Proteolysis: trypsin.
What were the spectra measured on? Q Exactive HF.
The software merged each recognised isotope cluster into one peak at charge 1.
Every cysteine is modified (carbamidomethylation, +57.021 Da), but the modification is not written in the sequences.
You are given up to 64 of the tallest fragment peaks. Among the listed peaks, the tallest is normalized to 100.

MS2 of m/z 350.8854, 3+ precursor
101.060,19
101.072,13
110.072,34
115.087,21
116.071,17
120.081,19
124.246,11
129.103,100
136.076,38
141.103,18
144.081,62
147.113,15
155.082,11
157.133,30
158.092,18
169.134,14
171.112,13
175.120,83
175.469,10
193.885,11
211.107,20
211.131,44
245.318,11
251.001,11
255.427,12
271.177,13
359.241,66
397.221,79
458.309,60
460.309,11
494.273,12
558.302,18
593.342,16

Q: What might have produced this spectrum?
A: GGKPGPVVALR - firm

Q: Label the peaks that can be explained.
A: y1 at 175.120, b5 at 397.221, y3 at 359.241, y4 at 458.309, y1-NH3 at 158.092, b7 at 593.342, y2-NH3 at 271.177, b6 at 494.273

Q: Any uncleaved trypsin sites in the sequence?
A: Zero.